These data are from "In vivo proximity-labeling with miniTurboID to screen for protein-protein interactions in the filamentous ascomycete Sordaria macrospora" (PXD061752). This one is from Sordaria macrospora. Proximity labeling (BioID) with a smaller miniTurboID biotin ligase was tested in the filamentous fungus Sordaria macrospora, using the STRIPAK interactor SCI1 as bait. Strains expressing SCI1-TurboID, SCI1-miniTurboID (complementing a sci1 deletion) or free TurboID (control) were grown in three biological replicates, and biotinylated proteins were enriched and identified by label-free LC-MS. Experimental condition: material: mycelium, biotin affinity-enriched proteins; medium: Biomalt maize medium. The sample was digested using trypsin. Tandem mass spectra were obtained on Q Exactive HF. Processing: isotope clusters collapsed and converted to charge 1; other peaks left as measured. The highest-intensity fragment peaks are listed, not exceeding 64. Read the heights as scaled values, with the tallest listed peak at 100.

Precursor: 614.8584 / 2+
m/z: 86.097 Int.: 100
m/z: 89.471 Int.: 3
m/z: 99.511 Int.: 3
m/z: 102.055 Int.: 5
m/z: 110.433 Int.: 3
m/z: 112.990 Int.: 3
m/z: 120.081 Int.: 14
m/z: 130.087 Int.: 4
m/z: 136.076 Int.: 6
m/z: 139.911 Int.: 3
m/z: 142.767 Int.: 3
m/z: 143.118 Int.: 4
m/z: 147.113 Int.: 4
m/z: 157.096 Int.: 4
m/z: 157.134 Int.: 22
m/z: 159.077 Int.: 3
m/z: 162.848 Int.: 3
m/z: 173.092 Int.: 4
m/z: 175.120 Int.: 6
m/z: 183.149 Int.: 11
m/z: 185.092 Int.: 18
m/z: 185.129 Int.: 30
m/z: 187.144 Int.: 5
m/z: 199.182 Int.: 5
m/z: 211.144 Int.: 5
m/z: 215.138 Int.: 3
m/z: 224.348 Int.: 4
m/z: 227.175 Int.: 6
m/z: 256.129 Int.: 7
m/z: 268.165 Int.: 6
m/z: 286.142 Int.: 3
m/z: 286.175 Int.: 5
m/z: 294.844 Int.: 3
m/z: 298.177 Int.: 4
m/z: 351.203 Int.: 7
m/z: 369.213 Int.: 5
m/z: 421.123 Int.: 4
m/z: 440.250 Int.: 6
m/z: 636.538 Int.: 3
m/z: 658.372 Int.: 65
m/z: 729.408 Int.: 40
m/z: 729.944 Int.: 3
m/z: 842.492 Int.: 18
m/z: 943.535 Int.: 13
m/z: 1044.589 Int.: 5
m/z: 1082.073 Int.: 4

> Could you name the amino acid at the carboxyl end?
It is arginine (R).

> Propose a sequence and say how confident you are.
LATTLAPC[Carbamidomethyl]ILR
Confidence: firm
Other possibilities: n/a

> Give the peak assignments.
ion	m/z
y1	175.120
y5	658.372
y6	729.408
y7	842.492
y8	943.535
y9	1044.589
b2	185.129
b3	286.175
b3-H2O	268.165
b4-H2O	369.213
a2	157.134
int(AT)	173.092
int(TL-CO)	187.144
int(IL-CO)	199.182
int(TL)	215.138
int(IL)	227.175
L/I immonium	86.097

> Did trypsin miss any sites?
It has none.

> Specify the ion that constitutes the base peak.
That peak, m/z 86.097, is L/I immonium: the immonium ion of leucine or isoleucine.

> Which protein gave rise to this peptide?
Rho-GTPase-activating protein 8 (SMACR_06590, A0A8S9A0T3), residues 630 to 640.